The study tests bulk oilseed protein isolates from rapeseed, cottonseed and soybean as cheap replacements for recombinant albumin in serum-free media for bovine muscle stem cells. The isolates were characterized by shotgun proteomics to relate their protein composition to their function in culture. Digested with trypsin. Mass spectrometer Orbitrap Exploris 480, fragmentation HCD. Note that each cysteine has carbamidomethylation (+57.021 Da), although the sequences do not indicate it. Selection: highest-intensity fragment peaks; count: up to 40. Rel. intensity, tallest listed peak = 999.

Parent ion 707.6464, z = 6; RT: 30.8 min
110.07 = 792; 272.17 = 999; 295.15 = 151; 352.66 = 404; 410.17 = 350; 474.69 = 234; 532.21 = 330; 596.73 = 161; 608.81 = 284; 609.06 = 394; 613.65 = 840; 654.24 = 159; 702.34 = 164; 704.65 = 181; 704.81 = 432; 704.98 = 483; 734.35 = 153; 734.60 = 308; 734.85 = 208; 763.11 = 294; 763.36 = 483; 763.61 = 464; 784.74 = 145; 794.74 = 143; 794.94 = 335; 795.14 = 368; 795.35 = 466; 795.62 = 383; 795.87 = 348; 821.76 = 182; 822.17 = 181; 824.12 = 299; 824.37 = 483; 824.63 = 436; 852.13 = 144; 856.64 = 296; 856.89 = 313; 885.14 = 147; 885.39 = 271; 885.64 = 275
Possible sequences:
1. HGKHEDDEDEDEEEDQPRPDHPPQRPSRPEQQEPR (confidence 90%)
Modifications: none; Molecular formula: C172H258N58O69; Precursor error: -2.7 ppm; Matched intensity: 41%; Cleavages seen: 9 of 34; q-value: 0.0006; Cleavage: one end was not made by the enzyme
Fragment matches: 110.07 -> Imm-H, 272.17 -> y2, 295.15 -> b5^2, 352.66 -> b6^2, 410.17 -> b7^2, 474.69 -> b8^2, 532.21 -> b9^2, 596.73 -> b10^2, 613.65 -> y15^3, 654.24 -> b11^2, 704.65 -> p-18^6, 704.81 -> p-17^6, 704.98 -> p-17^6 iso1